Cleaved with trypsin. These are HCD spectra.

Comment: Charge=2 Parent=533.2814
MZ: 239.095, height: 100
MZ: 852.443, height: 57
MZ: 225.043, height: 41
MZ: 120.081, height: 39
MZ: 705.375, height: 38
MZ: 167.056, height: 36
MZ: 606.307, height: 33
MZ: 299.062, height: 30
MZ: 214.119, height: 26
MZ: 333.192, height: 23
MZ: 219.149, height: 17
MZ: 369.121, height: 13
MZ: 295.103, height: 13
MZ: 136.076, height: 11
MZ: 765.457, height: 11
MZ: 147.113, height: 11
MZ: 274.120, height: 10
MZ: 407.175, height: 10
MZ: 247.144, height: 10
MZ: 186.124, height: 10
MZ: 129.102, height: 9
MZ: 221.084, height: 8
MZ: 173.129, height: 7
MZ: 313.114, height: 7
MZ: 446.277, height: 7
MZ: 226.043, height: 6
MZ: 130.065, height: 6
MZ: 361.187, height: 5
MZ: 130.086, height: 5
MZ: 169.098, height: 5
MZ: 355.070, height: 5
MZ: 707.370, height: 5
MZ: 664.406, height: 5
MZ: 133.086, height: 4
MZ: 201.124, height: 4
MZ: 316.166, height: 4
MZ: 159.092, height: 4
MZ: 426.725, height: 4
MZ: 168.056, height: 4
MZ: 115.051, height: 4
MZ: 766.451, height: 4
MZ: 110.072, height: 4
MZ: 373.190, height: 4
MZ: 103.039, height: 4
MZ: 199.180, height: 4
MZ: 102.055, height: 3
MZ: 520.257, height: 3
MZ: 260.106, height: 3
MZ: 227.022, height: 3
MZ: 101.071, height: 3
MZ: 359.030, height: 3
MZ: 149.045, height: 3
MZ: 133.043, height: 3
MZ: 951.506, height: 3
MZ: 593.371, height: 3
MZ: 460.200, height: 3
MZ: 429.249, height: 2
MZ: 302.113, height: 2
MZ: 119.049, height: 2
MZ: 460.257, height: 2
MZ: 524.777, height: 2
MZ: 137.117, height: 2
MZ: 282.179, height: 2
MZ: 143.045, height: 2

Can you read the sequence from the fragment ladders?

With a charge of 2+, the precursor at m/z 533.2814 amounts to 1064.548 Da as a neutral molecule.

y ions in order from the C-terminus, measured from water plus a proton (19.018):
y1 147.113: +128.095 = K
y2 333.192: +186.079 = W
y3 446.277: +113.085 = L/I
y4 606.307: +160.030 = C(+57.02)
y5 705.375: +99.068 = V
y6 852.443: +147.068 = F
y7 951.506: +99.063 = V
The last y ion falls 114.05 short of MH+, which corresponds to perhaps N, or G + G

Series: b; read from: N-terminus; start: a proton (1.007):
b 115.051: +114.044 = perhaps N, or G + G
b 214.119: +99.068 = V
b 361.187: +147.068 = F
b 460.257: +99.070 = V

These singly charged ions give only part of the sequence: {114.044}VFVC[Carbamidomethyl]LWK. L stands for leucine or isoleucine, which have the same mass.

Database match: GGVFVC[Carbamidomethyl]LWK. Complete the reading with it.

Gap 114.044 -> GG (114.043)
Its calculated mass is 1064.548 Da, and the precursor gives 1064.548.

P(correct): 99%
Annotation: 115.051 b2 | 120.081 imm F | 129.102 y1-H2O | 130.086 y1-NH3 | 133.043 imm C(cam) | 147.113 y1 | 159.092 imm W | 186.124 a3 | 214.119 b3 | 316.166 y2-NH3 | 333.192 y2 | 361.187 b4 | 373.190 internal-VC[Carbamidomethyl]L | 407.175 internal-FVC[Carbamidomethyl] | 426.725 y6^2+ | 429.249 y3-NH3 | 446.277 y3 | 460.200 internal-C[Carbamidomethyl]LW | 460.257 b5 | 520.257 internal-FVC[Carbamidomethyl]L | 606.307 y4 | 705.375 y5 | 852.443 y6 | 951.506 y7